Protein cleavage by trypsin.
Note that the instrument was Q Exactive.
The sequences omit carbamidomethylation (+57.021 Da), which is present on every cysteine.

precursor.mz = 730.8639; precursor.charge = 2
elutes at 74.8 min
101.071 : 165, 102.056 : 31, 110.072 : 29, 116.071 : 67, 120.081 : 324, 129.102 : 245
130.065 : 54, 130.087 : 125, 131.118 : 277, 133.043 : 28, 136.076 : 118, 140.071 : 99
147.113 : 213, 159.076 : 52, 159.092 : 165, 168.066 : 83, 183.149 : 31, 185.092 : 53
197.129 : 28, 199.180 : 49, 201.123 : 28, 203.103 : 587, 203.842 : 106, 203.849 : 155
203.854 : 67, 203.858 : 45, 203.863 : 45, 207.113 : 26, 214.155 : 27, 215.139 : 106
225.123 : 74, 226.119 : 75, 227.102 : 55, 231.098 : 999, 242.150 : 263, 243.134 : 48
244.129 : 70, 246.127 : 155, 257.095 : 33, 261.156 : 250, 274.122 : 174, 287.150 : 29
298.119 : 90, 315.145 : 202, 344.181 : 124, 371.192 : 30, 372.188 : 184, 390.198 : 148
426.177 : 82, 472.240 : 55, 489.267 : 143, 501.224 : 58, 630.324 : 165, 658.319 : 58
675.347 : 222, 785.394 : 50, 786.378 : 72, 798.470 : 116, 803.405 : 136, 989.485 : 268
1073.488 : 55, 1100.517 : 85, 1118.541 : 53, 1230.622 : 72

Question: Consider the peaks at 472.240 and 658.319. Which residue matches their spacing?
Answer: Subtraction gives 186.079, which matches the residue mass of tryptophan (W) (186.079).

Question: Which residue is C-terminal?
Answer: Lysine, i.e. K.

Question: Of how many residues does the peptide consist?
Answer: It has 11 residues.

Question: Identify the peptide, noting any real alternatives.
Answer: TELQWQWVENK
Match confidence: 0.99

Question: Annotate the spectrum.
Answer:
  101.071 Imm-Q
  102.056 Imm-E
  129.102 y1-H2O
  130.087 y1-NH3
  147.113 y1
  159.092 Imm-W
  203.103 a2
  214.155 internal LQ-CO
  215.139 internal EL-CO
  225.123 internal EL-H2O
  231.098 b2
  242.150 internal LQ
  243.134 internal EL
  244.129 y2-NH3
  261.156 y2
  287.150 internal QW-CO
  315.145 internal QW
  344.181 b3
  371.192 internal ELQ
  372.188 y3-H2O
  390.198 y3
  472.240 b4
  489.267 y4
  501.224 internal WQW
  630.324 a5
  658.319 b5
  675.347 y5
  785.394 y6-H2O
  786.378 b6
  803.405 y6
  989.485 y7
  1100.517 y8-NH3
  1230.622 y9

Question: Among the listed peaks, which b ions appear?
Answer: b2, b3, b4, b5 and b6.

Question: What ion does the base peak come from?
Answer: Identity of m/z 231.098: b2 - the first 2 residues (TE), charge 1+.